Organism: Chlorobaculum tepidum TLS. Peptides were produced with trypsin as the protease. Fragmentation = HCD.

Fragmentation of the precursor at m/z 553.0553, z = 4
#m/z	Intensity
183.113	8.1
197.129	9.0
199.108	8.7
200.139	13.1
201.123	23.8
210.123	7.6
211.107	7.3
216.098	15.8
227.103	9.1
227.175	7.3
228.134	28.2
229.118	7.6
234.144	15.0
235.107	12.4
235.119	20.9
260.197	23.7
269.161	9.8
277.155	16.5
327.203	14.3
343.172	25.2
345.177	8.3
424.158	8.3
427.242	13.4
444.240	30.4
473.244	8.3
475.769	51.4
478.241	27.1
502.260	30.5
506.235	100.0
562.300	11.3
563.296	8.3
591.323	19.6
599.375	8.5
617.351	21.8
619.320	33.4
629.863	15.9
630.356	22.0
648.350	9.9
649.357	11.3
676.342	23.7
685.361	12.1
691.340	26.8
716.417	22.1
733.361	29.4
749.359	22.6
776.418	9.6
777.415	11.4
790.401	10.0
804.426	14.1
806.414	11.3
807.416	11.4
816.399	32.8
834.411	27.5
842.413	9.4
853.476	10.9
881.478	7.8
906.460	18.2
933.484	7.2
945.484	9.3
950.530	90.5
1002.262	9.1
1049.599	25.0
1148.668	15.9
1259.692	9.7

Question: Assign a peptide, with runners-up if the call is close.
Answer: RGEYLGGTVQVVPHVIDEIK
Conf.: 0.99
Could also be: none found

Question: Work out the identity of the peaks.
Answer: y2 +IK 260.197; y5 +IDE 617.351; y6 +V 716.417; y7 +H 853.476; y7(2+) 427.242; y8 +P 950.530; y8(2+) 475.769; y9 +V 1049.599; y10 +V 1148.668; b3 +RGE 343.172; b4 +Y 506.235; b5 +L 619.320; b6 +G 676.342; b7 +G 733.361; b8 +T 834.411; b9 +V 933.484; y11-H2O(2+) 629.863; y11-NH3(2+) 630.356; b8-H2O 816.399; a4 478.241; a5 591.323; a6 648.350; a8 806.414; TV-H2O internal 183.113; VP internal 197.129; VQ-CO internal 200.139; TV internal 201.123; GGT internal 216.098; VQ internal 228.134; ID internal 229.118; PH internal 235.119; YL internal 277.155; VQV internal 327.203; PHVID internal 562.300; PHVIDE internal 691.340; a8+i 807.416

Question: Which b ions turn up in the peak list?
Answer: b3, b4, b5, b6, b7, b8 and b9.

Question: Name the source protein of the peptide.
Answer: CTP synthase (pyrG, P59040), residues 109 to 128.

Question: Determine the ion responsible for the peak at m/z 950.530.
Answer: m/z 950.530 is identified as y8, representing the last 8 residues (PHVIDEIK), charge 1+.

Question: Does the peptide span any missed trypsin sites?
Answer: 1 missed: after R1.